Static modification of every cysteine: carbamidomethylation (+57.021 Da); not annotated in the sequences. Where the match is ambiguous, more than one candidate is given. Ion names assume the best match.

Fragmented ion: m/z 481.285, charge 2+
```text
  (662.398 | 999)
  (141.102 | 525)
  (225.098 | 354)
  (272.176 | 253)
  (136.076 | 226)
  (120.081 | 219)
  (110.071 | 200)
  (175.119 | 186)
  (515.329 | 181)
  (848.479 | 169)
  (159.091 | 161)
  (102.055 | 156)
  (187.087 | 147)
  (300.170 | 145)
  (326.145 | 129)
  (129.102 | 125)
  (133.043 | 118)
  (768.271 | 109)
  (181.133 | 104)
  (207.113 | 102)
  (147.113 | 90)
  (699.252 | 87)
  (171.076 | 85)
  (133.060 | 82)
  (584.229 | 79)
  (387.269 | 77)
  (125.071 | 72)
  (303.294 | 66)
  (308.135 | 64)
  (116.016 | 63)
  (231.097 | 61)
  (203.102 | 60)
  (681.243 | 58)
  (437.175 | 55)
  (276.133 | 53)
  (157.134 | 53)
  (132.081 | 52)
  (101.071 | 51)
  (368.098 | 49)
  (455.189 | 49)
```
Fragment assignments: imm. Q 101.071, imm. F 120.081, imm. W 159.091, y1+ 175.119, a2+ 272.176, internal-FQ 276.133, b2+ 300.170, y3+ 387.269, y4+ 515.329, y5+ 662.398, y6+ 848.479
Candidates:
1) LWFQVLR | 99%
Molecular formula: C48H72N12O9
Monoisotopic mass: 960.5545 Da
Protein: BAI1-associated protein 3 (BAIAP3, O94812)
Position in protein: 702-708
Measured neutral mass: 960.555 Da
Order not shown by the fragments: V5-L6

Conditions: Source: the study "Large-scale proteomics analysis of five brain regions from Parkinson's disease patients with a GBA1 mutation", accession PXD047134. This one is from Homo sapiens. Sample conditions: material: brain tissue; clinical group: idiopathic Parkinson's disease. enzyme=trypsin. Fragmentation: HCD; instrument: Q Exactive HF.